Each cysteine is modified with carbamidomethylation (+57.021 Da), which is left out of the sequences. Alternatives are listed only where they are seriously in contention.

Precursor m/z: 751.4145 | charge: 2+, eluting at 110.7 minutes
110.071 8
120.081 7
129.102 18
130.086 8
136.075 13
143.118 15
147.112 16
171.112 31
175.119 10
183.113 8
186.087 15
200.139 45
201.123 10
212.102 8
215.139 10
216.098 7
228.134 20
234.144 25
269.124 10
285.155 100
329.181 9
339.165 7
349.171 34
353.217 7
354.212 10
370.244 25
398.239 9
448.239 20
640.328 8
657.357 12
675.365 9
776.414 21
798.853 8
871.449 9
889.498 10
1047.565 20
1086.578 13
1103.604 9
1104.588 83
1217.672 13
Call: VANIGGTITNIVN[Deamidated]SK
Confidence in the match: near certain
Modifications: deamidation on N13; Elemental formula: C64H112N18O23; Calculated monoisotopic mass: 1500.8148 Da; Backbone bonds with an ion: 11 of 14; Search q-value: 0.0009; Measured neutral mass: 1500.814 Da
Assignments: 147.112 = y1 +K, 234.144 = y2 +S, 349.171 = y3 +N[Deamidated], 448.239 = y4 +V, 675.365 = y6 +NI, 776.414 = y7 +T, 889.498 = y8 +I, 1047.565 = y10 +GT, 1104.588 = y11 +G, 1217.672 = y12 +I, 171.112 = b2 +VA, 285.155 = b3 +N, 398.239 = b4 +I, 129.102 = y1-H2O, 130.086 = y1-NH3, 657.357 = y6-H2O, 1086.578 = y11-H2O, 143.118 = a2, 370.244 = a4, 186.087 = int. AN, 200.139 = int. NI-CO, 215.139 = int. TI, 216.098 = int. TN, 228.134 = int. NI, 329.181 = int. ITN

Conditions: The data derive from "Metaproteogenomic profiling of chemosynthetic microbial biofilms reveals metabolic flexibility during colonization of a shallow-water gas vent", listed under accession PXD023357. The sample: organism: microbial mat metagenome (Epsilon- and Gammaproteobacteria); material: filamentous microbial biofilm; setting: shallow-water marine gas vent, about 3 m depth; extract: total protein, Laemmli buffer and urea, in-gel trypsin digest; method: label-free nanoLC-MS/MS, C18, Q Exactive HF, data-dependent acquisition. Enzymatic digestion was performed using trypsin.